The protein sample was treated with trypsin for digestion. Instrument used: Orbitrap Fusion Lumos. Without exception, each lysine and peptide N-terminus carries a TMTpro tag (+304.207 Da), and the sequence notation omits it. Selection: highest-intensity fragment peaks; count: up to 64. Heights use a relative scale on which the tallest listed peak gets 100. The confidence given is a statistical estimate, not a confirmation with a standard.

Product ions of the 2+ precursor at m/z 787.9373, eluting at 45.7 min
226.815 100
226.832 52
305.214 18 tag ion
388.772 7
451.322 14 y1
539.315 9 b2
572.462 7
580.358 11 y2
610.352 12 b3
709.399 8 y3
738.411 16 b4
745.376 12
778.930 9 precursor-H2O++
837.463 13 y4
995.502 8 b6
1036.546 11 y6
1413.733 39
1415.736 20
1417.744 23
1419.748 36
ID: SFAQQEEK, probability 0.99
Mods: only the fixed ones
Molecular formula: C57[13C]14H113N13[15N]4O22
Calculated monoisotopic mass: 1573.8597 Da
Mass error: +0.2 ppm
Matched intensity: 30%
Cleavages seen: 6 of 7
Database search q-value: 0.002
Species: Bdellovibrio bacteriovorus
Measured neutral mass: 1573.860 Da
Stretches of unproven order: S1-F2